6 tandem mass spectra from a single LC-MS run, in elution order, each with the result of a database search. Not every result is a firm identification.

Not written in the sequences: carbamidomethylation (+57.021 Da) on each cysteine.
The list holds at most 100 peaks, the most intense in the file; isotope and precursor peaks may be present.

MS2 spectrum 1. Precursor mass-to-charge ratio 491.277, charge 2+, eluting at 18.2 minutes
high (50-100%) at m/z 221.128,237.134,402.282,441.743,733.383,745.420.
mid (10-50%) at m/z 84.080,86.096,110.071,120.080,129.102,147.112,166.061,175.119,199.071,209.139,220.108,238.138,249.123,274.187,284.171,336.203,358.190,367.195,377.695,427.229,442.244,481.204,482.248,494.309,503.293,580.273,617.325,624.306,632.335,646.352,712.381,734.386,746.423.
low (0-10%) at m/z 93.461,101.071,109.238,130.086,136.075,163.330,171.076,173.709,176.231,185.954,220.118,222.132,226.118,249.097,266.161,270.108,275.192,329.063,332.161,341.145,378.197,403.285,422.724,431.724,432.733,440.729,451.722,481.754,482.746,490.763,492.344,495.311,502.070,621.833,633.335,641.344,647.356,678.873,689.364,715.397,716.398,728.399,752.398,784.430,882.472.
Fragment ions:
147.112	y1
402.282	y3
646.352	y5
745.420	y6
882.472	y7
441.743	y7++
237.134	b2
336.203	b3
580.273	b5
129.102	y1-H2O
130.086	y1-NH3
728.399	y6-NH3
209.139	a2
481.204	int(HVED)
84.080	immonium K-NH3
110.071	immonium H
238.138	b2 isotope
403.285	y3 isotope
442.244	y7++ isotope
647.356	y5 isotope
746.423	y6 isotope
Suggested sequence: VHVEDVRK - 0.99
Calculated monoisotopic mass: 980.5403 Da; Precursor neutral mass: 980.539 Da

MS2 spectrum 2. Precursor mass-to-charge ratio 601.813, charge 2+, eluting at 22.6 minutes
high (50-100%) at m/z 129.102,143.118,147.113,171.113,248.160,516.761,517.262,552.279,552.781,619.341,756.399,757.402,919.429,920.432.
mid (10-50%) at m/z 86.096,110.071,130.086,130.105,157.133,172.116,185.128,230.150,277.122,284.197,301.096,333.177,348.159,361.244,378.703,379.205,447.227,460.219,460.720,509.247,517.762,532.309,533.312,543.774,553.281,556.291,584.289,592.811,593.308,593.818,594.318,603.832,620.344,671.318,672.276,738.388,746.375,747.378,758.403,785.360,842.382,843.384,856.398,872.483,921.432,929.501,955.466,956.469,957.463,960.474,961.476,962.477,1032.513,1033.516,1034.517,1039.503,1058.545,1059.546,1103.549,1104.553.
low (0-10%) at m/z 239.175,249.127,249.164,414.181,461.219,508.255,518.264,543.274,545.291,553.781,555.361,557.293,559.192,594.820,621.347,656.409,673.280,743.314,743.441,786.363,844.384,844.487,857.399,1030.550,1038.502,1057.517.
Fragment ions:
147.113	y1
361.244	y3
532.309	y6
671.318	b6
785.360	b8
842.382	b9
129.102	y1-H2O
130.086	y1-NH3
1038.502	b11-H2O
592.811	parent-H2O++
86.096	immonium L/I
130.105	y1-H2O isotope
533.312	y6 isotope
786.363	b8 isotope
843.384	b9 isotope
844.384	b9 2nd isotope
1039.503	b11-H2O isotope
Suggested sequence: NPMTINGGGTLK - 0.90
Calculated monoisotopic mass: 1201.6125 Da; Precursor neutral mass: 1201.611 Da

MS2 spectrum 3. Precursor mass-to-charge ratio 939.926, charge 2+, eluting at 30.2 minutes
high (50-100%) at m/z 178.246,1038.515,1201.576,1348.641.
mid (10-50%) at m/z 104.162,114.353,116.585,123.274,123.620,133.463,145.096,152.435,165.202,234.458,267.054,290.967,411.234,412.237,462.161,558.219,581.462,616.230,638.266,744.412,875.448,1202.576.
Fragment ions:
744.412	y6
875.448	y7
1038.515	y8
1201.576	y9
1348.641	y10
145.096	a2
1202.576	y9 isotope
Suggested sequence: TADDQFYYMQANQKR - 0.90
Calculated monoisotopic mass: 1877.8366 Da; Precursor neutral mass: 1877.837 Da

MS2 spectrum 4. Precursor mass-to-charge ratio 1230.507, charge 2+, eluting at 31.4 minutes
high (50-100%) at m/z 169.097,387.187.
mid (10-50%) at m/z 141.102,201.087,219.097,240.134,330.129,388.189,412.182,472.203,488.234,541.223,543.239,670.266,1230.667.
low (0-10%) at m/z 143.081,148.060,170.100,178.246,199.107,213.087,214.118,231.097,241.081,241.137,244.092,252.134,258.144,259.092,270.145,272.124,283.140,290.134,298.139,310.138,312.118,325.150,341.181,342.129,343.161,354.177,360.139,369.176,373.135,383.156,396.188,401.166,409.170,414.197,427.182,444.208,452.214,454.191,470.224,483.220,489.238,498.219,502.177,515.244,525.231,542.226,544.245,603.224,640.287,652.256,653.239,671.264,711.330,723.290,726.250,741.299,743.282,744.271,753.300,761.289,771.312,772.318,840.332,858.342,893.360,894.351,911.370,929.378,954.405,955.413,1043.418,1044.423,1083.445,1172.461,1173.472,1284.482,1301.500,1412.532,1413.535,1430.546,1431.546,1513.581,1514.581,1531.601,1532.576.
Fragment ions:
148.060	y1
219.097	y2
290.134	y3
387.187	y4
488.234	y5
143.081	b2
214.118	b3
343.161	b4
472.203	b5
543.239	b6
640.287	b7
711.330	b8
954.405	b10
201.087	y2-H2O
272.124	y3-H2O
369.176	y4-H2O
470.224	y5-H2O
1043.418	y10-NH3
325.150	b4-H2O
454.191	b5-H2O
525.231	b6-H2O
444.208	a5
515.244	a6
240.134	int(APA)
252.134	int(TPA-H2O)
270.145	int(TPA)
283.140	int(PAN)
298.139	int(EAP)
312.118	int(AEE-H2O)
330.129	int(AEE)
341.181	int(TPAA)
342.129	int(EET-H2O)
354.177	int(APAN)
360.139	int(EET)
373.135	int(NEE)
401.166	int(AAEE)
412.182	int(PANE)
427.182	int(EEAP)
502.177	int(NEEE)
541.223	int(PANEE)
670.266	int(PANEEE)
241.137	int(APA) isotope
388.189	y4 isotope
489.238	y5 isotope
542.226	int(PANEE) isotope
544.245	b6 isotope
671.264	int(PANEEE) isotope
955.413	b10 isotope
1044.423	y10-NH3 isotope
Suggested sequence: AAAEEAPANEEETSANEEETPAAE - 0.99
Calculated monoisotopic mass: 2459.0096 Da; Precursor neutral mass: 2458.999 Da

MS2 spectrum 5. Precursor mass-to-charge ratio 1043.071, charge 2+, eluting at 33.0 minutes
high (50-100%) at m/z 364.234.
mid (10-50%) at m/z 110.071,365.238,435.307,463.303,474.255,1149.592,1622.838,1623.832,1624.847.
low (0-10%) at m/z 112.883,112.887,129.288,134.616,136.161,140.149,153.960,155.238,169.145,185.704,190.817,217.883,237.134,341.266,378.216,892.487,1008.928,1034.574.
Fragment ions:
474.255	y4
1622.838	y13
364.234	b3
463.303	b4
435.307	a4
1034.574	parent-NH3++
237.134	int(HV)
110.071	immonium H
365.238	b3 isotope
1623.832	y13 isotope
1624.847	y13 2nd isotope
Suggested sequence: LLHVPFKYDKLEQPTEK - 0.60
Precursor neutral mass: 2084.127 Da

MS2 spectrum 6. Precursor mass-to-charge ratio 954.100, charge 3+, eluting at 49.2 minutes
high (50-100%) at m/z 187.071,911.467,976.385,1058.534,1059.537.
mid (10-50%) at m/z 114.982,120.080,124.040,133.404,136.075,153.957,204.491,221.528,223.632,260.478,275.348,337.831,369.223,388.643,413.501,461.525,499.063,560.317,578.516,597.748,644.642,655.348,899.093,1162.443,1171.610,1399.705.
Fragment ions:
655.348	y5
911.467	y7
1058.534	y8
1171.610	y9
1399.705	y11
976.385	b8
1162.443	b10
187.071	int(GE)
120.080	immonium F
136.075	immonium Y
1059.537	y8 isotope
Suggested sequence: SPM(ox)HDYTQGEEAVNNLFQQYTMLK - 0.90
Calculated monoisotopic mass: 2859.2844 Da; Precursor neutral mass: 2859.278 Da

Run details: Sample organism: Prevotella intermedia ATCC 25611 = DSM 20706. Experimental condition: strain: ATCC 25611. The digest was prepared with trypsin. Acquisition instrument: Orbitrap Fusion Lumos.